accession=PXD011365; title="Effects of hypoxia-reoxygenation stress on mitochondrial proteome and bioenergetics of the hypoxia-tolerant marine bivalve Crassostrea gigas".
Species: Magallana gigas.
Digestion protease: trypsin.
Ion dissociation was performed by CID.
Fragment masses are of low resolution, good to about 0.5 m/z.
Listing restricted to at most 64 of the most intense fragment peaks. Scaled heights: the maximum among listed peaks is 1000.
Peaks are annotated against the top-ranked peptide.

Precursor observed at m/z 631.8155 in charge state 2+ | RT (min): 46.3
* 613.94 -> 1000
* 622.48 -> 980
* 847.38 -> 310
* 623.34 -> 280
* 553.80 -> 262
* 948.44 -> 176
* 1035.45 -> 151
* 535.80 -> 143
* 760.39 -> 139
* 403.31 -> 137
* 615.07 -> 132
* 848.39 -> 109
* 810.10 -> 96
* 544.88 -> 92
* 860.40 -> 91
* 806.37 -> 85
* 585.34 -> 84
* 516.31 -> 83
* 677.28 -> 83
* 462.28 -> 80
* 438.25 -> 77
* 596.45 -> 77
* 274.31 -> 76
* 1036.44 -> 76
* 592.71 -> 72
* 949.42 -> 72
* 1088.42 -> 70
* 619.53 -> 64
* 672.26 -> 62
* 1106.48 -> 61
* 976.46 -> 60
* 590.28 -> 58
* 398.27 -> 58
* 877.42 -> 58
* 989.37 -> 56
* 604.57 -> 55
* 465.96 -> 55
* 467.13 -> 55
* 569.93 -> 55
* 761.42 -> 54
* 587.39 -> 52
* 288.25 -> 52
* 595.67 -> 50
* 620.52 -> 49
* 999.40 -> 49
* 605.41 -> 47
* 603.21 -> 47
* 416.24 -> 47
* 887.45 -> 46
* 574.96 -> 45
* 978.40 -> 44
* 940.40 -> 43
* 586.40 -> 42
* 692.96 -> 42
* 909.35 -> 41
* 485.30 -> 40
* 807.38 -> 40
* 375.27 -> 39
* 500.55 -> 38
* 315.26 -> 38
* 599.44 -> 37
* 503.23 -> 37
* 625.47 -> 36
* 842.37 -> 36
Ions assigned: 274.31 (y2); 315.26 (b4); 398.27 (b5-H2O); 403.31 (y3); 416.24 (b5); 485.30 (b6-H2O); 503.23 (b6); 516.31 (y4); 544.88 (y10-H2O^2); 553.80 (y10^2); 622.48 (precursor-H2O^2); 760.39 (y6); 761.42 (y6+i); 842.37 (b9-H2O); 847.38 (y7); 848.39 (y7+i); 860.40 (b9); 948.44 (y8); 949.42 (y8+i); 989.37 (b10); 1035.45 (y9); 1036.44 (y9+i); 1106.48 (y10)
First choice: GVASTSEDIEVR
Match probability: 99%
Mods: none
Mass error: +1.1 ppm
Share of listed intensity explained: 47%
Measured neutral mass: 1261.616 Da